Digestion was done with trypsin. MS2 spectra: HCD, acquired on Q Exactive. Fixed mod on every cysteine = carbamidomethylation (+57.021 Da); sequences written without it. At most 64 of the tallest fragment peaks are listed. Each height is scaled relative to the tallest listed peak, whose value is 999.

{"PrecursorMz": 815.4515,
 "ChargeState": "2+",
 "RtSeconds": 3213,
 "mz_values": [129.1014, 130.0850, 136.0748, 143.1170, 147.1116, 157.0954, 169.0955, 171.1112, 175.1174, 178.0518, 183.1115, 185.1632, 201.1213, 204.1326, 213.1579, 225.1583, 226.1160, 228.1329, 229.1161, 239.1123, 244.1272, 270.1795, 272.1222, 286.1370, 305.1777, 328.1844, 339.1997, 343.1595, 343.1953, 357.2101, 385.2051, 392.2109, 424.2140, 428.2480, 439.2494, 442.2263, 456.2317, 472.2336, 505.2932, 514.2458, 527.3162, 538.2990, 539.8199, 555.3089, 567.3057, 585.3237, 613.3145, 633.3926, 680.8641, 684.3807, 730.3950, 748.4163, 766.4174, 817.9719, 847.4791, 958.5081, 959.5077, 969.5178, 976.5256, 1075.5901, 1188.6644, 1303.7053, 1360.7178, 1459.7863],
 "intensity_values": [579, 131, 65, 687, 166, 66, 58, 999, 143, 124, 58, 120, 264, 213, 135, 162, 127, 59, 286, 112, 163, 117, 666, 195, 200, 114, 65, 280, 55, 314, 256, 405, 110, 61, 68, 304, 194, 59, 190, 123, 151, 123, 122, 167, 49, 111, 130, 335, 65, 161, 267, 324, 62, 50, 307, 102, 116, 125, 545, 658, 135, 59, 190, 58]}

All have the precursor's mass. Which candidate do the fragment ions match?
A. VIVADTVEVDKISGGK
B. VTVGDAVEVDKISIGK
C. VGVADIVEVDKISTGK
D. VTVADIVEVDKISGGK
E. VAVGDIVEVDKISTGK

E, i.e. VAVGDIVEVDKISTGK. A count of matched b and y ions gives 4 for A, 5 for B, 16 for C, 4 for D and 21 for E.

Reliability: very strong
Assigned peaks: 147.1116 [y1]; 204.1326 [y2]; 305.1777 [y3]; 392.2109 [y4]; 505.2932 [y5]; 633.3926 [y6]; 748.4163 [y7]; 847.4791 [y8]; 976.5256 [y9]; 1075.5901 [y10]; 538.2990 [y10^2]; 1188.6644 [y11]; 1303.7053 [y12]; 1360.7178 [y13]; 680.8641 [y13^2]; 1459.7863 [y14]; 730.3950 [y14^2]; 171.1112 [b2]; 270.1795 [b3]; 442.2263 [b5]; 555.3089 [b6]; 129.1014 [y1-H2O]; 130.0850 [y1-NH3]; 958.5081 [y9-H2O]; 424.2140 [b5-H2O]; 143.1170 [a2]; 527.3162 [a6]; 157.0954 [VG internal]; 183.1115 [IS-H2O internal]; 185.1632 [IV-CO internal]; 201.1213 [IS internal]; 213.1579 [IV internal]; 228.1329 [AVG internal]; 229.1161 [DI internal]; 244.1272 [DK internal]; 272.1222 [VGD internal]; 286.1370 [GDI internal]; 328.1844 [DIV internal]; 343.1595 [AVGD internal]; 343.1953 [VDK internal]; 357.2101 [DKI internal]; 385.2051 [VGDI internal]; 472.2336 [EVDK internal]; 959.5077 [y9-H2O isotope]